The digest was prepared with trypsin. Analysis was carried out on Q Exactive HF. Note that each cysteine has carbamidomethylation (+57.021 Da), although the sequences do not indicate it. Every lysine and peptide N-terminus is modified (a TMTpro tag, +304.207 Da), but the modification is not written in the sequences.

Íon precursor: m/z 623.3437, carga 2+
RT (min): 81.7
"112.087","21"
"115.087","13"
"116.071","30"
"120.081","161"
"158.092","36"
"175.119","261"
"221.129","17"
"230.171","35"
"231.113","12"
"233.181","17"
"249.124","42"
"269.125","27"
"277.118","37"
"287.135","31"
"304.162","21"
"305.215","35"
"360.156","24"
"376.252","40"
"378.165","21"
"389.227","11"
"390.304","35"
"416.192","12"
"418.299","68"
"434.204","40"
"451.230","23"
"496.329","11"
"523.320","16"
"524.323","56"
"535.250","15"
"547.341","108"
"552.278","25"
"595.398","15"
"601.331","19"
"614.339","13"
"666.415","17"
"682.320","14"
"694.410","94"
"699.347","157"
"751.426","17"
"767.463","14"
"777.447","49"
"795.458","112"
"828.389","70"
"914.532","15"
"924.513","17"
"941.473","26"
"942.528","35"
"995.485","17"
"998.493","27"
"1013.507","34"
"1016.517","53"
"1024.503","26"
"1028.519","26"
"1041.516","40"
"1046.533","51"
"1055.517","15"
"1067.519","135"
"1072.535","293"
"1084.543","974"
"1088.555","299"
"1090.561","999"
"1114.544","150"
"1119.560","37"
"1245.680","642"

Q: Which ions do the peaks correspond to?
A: y1 +R (175.119); y2 +E (304.162); y3 +F (451.230); y4 +T (552.278); y5 +F (699.347); y6 +E (828.389); b1 +I (418.299); b2 +E (547.341); b3 +F (694.410); b4 +T (795.458); b5 +F (942.528); y1-NH3 (158.092); y2-NH3 (287.135); y3-NH3 (434.204); y4-NH3 (535.250); y5-NH3 (682.320); b4-H2O (777.447); b5-H2O (924.513); a1 (390.304); a3 (666.415); a4 (767.463); a5 (914.532); precursor-H2O++ (614.339); precursor (1245.680); internal EFT-H2O (360.156); internal EFT (378.165); immonium R-NH3 (112.087); immonium F (120.081); whole tag (305.215)

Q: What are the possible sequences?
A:
1. IEFTFER (secure, 99%)

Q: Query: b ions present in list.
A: b1, b2, b3, b4 and b5.

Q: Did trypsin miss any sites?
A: No missed sites.

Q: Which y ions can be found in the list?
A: y1, y2, y3, y4, y5 and y6.

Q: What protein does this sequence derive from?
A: AP-1 complex subunit gamma (Ap1g1, A0A8I5Y697), residues 745 to 751 (shared; other genes: 1).